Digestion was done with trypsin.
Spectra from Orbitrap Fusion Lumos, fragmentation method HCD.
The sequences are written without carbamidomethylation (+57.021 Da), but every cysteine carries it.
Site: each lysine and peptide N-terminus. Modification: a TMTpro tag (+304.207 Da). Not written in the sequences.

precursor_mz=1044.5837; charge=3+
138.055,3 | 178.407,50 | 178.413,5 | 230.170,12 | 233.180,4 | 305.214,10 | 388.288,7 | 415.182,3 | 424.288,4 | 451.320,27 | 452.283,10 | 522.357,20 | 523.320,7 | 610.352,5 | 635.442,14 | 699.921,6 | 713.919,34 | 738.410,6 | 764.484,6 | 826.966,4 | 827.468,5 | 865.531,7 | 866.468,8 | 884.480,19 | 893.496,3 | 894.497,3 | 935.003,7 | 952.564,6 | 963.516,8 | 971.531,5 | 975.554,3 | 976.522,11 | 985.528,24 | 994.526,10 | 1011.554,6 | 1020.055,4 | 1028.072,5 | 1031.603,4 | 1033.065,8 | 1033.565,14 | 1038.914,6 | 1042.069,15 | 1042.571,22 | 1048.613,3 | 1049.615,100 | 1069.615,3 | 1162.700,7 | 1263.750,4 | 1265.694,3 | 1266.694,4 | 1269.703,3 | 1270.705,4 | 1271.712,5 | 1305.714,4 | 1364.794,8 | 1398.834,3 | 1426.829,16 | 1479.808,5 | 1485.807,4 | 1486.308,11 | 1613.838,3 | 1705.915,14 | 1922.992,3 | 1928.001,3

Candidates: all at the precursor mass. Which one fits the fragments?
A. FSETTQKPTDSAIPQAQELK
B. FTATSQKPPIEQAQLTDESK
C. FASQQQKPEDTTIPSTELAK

C fits best.

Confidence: 0.99
Assigned peaks: y7 = 1049.615; b7^2 = 713.919; y1 = 451.320; b12^2 = 985.528; b13^2 iso1 = 1042.571; y2 = 522.357; b10^2 = 884.480; b7 = 1426.829; b13^2 = 1042.069; b13-NH3^2 = 1033.565; y13 = 1705.915; y3 = 635.442; b6-H2O = 976.522; b6 = 994.526; b1 = 452.283; whole tag = 305.214; b13-H2O^2 = 1033.065; y10 = 1364.794; b5 = 866.468; b2 = 523.320; b11^2 = 935.003; y8 = 1162.700; y5 = 865.531; b4 = 738.410; y6 = 952.564; prec-NH3^3 = 1038.914; y4 = 764.484; b9^2 iso1 = 827.468; b3 = 610.352; y9 = 1263.750; y7-H2O = 1031.603; b9^2 = 826.966; a1 = 424.288; internal PSTE = 415.182; y14^2 = 1069.615; a7 = 1398.834